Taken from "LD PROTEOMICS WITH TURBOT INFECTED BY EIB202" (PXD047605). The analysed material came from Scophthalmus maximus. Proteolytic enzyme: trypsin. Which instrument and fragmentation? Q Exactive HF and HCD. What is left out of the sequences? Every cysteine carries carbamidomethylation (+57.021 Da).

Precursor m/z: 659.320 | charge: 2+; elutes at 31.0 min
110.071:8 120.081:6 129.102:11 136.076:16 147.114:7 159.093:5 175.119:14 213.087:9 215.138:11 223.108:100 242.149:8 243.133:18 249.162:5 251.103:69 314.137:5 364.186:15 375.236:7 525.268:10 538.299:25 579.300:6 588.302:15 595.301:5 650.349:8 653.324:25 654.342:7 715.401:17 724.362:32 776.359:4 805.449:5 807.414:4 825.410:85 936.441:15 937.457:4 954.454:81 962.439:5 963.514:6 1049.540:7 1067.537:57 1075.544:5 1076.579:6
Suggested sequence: SYLETADYSIR
P(correct): 99%
Lower-ranked matches: -
Chemical formula: C58H88N14O21
Intensity explained: 78%
Backbone bonds with an ion: 8 of 10
Precursor neutral mass: 1316.625 Da
Peak identities: 136.08 immonium Y | 175.12 y_1 | 215.14 internal-LE-28 | 223.11 a_2 | 243.13 internal-LE | 251.10 b_2 | 364.19 b_3 | 375.24 y_3 | 525.27 y_9-18^2 | 538.30 y_4 | 653.32 y_5 | 724.36 y_6 | 825.41 y_7 | 936.44 y_8-18 | 954.45 y_8 | 1067.54 y_9